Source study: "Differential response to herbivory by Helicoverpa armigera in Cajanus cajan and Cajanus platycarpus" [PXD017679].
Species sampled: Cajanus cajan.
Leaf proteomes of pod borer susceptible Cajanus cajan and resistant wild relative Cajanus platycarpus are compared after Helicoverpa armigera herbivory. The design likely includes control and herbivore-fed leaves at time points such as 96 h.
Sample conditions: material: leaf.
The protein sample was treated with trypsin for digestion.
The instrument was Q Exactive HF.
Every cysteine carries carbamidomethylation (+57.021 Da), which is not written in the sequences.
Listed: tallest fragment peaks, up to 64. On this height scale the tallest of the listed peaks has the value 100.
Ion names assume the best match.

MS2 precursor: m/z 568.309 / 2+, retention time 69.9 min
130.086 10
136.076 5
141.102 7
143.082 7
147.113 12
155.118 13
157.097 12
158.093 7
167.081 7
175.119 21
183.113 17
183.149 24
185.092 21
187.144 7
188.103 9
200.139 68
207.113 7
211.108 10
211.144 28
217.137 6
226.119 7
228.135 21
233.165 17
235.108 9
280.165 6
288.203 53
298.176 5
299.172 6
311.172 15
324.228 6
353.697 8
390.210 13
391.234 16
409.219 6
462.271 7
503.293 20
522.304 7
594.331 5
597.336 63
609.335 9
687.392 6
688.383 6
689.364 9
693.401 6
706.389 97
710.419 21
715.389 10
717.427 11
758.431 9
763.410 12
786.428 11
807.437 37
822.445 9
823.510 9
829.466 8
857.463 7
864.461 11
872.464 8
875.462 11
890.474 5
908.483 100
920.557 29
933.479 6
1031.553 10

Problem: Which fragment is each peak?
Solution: 175.119 y1 | 409.219 y3 | 522.304 y4 | 609.335 y5 | 706.389 y6 | 353.697 y6^2+ | 807.437 y7 | 908.483 y8 | 228.135 b2 | 158.093 y1-NH3 | 688.383 y6-H2O | 689.364 y6-NH3 | 890.474 y8-H2O | 211.108 b2-NH3 | 311.172 b3-H2O | 200.139 a2 | 157.097 int(PS-CO) | 167.081 int(PS-H2O) | 185.092 int(PS) | 207.113 int(FS-CO) | 235.108 int(FS) | 280.165 int(PSI-H2O) | 298.176 int(PSI)

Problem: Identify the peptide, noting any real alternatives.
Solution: NLTTPSIFSR
Est. probability: 0.99

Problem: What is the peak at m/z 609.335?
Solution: The m/z 609.335 peak is y5, meaning the last 5 residues (SIFSR), charge 1+.